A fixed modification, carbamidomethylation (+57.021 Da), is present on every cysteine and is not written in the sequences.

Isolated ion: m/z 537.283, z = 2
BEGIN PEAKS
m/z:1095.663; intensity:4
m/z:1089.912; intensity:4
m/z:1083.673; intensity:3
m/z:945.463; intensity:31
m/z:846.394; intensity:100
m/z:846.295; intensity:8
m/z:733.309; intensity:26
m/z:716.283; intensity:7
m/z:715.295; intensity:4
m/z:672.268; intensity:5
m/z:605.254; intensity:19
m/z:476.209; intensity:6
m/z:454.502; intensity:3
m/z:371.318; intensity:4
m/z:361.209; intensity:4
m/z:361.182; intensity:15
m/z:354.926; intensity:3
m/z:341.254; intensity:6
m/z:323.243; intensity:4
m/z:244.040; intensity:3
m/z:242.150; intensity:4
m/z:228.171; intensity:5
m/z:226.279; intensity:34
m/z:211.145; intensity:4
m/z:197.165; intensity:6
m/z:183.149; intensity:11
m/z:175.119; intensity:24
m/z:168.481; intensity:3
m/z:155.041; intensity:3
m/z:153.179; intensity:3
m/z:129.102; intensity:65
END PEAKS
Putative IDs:
#1 KVLQEDADR | 0.99
Molecular formula: C44H76N14O17
Theoretical neutral mass: 1072.5513 Da
Matched intensity: 61%
Cleavages seen: 7 of 8
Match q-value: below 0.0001
Organism: Chlamydomonas reinhardtii
Neutral mass: 1072.551 Da
Residues whose order the peaks leave open: A7-D8
Assigned peaks: 846.39 (y7) | 945.46 (y8) | 733.31 (y6) | 175.12 (y1) | 605.25 (y5) | 361.18 (y3) | 716.28 (y6-NH3) | 341.25 (b3) | 476.21 (y4) | 228.17 (b2) | 242.15 (internal-LQ) | 323.24 (b3-H2O) | 211.15 (b2-NH3) | 715.30 (y6-H2O)

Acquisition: Species in the dataset: Synechocystis sp. PCC 6803 and Chlamydomonas reinhardtii. Conditions of this sample: extract: co-immunoprecipitation eluate, in-gel trypsin digest. Protease for the digest: trypsin. Fragmentation technique: HCD.